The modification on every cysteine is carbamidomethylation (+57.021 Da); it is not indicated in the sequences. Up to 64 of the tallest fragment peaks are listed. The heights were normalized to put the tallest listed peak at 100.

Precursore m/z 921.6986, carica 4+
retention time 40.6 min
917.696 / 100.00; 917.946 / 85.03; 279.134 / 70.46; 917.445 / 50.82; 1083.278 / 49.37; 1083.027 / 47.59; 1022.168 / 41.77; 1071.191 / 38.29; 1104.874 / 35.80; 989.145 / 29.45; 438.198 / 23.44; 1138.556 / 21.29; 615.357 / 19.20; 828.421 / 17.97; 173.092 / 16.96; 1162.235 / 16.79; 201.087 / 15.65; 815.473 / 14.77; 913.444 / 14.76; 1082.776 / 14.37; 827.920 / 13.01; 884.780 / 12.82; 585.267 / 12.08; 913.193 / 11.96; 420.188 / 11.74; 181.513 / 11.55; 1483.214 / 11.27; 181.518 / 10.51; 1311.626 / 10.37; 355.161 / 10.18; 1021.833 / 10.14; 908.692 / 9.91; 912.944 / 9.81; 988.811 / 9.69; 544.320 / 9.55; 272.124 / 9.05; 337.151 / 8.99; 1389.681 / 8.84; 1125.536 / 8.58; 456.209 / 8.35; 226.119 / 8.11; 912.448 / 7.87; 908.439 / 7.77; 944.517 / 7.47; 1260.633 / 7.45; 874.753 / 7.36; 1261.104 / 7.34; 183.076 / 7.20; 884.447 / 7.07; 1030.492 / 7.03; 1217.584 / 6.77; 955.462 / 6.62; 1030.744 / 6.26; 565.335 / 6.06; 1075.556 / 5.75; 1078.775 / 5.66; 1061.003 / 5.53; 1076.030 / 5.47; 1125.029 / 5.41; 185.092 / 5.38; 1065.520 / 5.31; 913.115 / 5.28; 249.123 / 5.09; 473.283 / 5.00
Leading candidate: EAATTFVTELTSGKEFMADHKEGQMESLAANIAR
Assignment confidence: probable, 90%
Not ruled out: none close
Modified residues: none; Mass error: +1.2 ppm; Backbone bonds with an ion: 13 of 33; From protein: AAA+ ATPase domain-containing protein (CHLRE_16g685450v5, A0A2K3CUR8); Location: 722-755; Protein's organism: Chlamydomonas reinhardtii; Stretches of unproven order: E1-A2, T4-F6, T8-D19, H20-K21, G23-Q24, S27-L28, N31-R34
Peak identities: 917.696 (prec-NH3^4 13C) | 917.946 (prec-NH3^4 13C2) | 917.445 (prec-NH3^4) | 989.145 (y(27)^3 13C) | 615.357 (y(6)) | 828.421 (y(15)^2 13C) | 173.092 (a(2)) | 201.087 (b(2)) | 815.473 (y(8)) | 913.444 (b(17)-H2O^2) | 827.920 (y(15)^2) | 355.161 (b(4)-H2O) | 1021.833 (y(28)^3) | 988.811 (y(27)^3) | 544.320 (y(5)) | 272.124 (b(3)) | 1389.681 (y(13)) | 456.209 (b(5)-H2O) | 944.517 (y(9)) | 1260.633 (y(12)) | 183.076 (b(2)-H2O) | 1075.556 (y(10)) | 473.283 (y(4))

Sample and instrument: The sample was obtained from Chlamydomonas reinhardtii. Recorded for this sample: strain: CC-4422 (dhc1b-3, mt+); genotype: dhc1b-3 temperature-sensitive dynein-2 heavy chain mutant; material: cilia; treatment: 34 °C for 10 hours, in situ DSSO cross-linking; medium: Tris-acetate-phosphate (TAP); extract: DSSO cross-linked peptides, size exclusion chromatography fraction; fraction: SEC B2. Proteins were subjected to digestion with trypsin. Spectra from Orbitrap Eclipse.